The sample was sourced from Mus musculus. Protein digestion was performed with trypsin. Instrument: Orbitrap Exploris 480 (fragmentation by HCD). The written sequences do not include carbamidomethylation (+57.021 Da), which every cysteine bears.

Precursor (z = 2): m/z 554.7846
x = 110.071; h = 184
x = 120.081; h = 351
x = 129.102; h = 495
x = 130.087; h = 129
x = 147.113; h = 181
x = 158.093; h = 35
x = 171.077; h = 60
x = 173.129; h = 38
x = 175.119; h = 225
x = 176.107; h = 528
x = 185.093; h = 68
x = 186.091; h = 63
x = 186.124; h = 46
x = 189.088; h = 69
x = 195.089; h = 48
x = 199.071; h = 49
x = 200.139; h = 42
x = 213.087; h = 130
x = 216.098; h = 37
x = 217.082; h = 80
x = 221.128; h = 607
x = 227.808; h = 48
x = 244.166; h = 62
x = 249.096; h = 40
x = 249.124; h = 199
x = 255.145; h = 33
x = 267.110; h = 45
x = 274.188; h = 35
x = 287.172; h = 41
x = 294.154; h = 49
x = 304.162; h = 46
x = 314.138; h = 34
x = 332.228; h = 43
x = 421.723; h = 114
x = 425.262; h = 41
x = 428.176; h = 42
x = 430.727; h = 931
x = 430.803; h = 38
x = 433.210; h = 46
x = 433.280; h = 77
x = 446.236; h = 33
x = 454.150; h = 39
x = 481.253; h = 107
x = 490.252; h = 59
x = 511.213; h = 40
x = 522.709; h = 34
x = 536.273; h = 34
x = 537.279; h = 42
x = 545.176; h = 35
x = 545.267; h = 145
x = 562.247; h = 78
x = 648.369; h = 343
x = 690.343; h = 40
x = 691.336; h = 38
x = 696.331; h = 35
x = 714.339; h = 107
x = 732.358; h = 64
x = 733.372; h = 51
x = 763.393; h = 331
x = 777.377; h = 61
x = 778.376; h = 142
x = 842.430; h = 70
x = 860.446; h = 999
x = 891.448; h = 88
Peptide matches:
1. FTPDSQTGKK (very strong)
PTMs: none; Formula: C48H77N13O17; Calculated mass: 1107.5560 Da; Precursor error: -1.3 ppm; From protein: Pre-mRNA-splicing regulator WTAP (Wtap, Q9ER69); Position in protein: 147-156; Order taken from the database: S5-Q6, G8-K9
Fragment annotation: 120.081 is F immonium | 129.102 is y1-H2O | 130.087 is y1-NH3 | 147.113 is y1 | 185.093 is internal PD-CO | 186.124 is internal GK | 213.087 is internal PD | 216.098 is internal SQ | 221.128 is a2 | 249.124 is b2 | 287.172 is internal TGK | 332.228 is y3 | 421.723 is y8-H2O^2+ | 428.176 is internal PDSQ | 430.727 is y8^2+ | 433.280 is y4 | 481.253 is y9^2+ | 648.369 is y6 | 763.393 is y7 | 842.430 is y8-H2O | 860.446 is y8